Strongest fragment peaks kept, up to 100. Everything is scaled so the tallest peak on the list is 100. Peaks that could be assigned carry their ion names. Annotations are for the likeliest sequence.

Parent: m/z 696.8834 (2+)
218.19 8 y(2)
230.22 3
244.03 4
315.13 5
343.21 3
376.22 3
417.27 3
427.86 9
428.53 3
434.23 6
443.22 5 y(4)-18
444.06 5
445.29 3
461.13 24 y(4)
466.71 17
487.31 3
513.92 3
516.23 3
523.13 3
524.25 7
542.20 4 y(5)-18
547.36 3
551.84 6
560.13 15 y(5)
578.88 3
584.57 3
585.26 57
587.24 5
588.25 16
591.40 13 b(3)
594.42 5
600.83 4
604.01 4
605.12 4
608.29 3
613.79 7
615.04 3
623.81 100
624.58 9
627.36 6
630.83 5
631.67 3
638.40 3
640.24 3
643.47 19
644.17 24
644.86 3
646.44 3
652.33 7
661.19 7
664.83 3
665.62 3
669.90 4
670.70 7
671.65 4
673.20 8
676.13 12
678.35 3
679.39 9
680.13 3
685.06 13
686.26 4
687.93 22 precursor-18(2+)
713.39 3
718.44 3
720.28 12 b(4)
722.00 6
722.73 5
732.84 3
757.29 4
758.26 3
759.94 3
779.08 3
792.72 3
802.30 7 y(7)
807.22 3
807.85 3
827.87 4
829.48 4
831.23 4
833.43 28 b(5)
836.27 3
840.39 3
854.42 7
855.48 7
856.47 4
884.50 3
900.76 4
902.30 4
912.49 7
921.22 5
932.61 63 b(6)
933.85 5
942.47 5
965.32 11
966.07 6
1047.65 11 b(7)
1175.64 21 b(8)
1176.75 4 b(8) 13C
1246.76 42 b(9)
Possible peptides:
* (+229.16)-TFIEIVDQAQ (prob. 99%)
PTMs: a TMT 6/10/11-plex tag on the N-terminus
Elemental formula: C60[13C]4H102N13[15N]O20
Precursor error: +1.7 ppm
Neutral mass: 1391.752 Da
Residues the ladder does not order: T1-I3

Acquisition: The sample was obtained from Paratrimastix pyriformis. Sample conditions: material: cells; tmt channels: differential centrifugation subcellular fractions (LOPIT). Protease used: trypsin. Fragment spectra were generated by CID and measured on Orbitrap Fusion. Fragment tolerance: 0.5 m/z.